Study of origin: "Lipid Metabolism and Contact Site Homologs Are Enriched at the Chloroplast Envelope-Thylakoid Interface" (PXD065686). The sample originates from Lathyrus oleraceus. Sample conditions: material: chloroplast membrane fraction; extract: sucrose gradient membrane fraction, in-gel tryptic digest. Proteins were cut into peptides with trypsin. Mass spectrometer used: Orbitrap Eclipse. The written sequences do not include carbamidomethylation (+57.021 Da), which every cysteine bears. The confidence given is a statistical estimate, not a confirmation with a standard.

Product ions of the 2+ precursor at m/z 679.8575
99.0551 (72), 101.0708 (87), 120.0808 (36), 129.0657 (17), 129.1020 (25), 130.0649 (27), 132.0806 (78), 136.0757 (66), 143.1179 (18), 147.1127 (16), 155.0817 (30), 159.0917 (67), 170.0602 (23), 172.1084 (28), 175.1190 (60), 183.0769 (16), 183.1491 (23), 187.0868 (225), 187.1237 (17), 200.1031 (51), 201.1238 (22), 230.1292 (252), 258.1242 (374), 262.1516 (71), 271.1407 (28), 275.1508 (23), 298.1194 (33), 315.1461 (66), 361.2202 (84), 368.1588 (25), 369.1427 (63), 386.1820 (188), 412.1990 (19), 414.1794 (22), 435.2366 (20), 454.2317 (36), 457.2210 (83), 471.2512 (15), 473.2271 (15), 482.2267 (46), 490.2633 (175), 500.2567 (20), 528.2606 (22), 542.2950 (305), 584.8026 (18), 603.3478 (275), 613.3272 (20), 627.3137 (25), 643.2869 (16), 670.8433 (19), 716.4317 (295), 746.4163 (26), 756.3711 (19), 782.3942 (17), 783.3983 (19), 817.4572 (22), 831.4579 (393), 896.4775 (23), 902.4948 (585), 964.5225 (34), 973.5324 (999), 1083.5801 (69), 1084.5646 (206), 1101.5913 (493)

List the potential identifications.
AWQAADIIEVSR (99%)

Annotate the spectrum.
imm. Q: 101.0708
imm. W: 159.0917
int. QA-CO: 172.1084
y1: 175.1190
int. QA: 200.1031
a2: 230.1292
b2: 258.1242
y2: 262.1516
int. QAA: 271.1407
int. WQ: 315.1461
y3: 361.2202
b3: 386.1820
b4: 457.2210
y4: 490.2633
b5: 528.2606
y10-H2O^2+: 542.2950
y5: 603.3478
b6: 643.2869
y6: 716.4317
b7: 756.3711
y7: 831.4579
y8: 902.4948
y9: 973.5324
y10-H2O: 1083.5801
y10-NH3: 1084.5646
y10: 1101.5913

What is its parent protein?
Fructokinase-like 1 (KIW84_076637, A0A9D5A3R4, Pisum sativum), residues 292 to 303.

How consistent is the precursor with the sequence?
The error is +1.1 ppm, given a calculated m/z of 679.8568.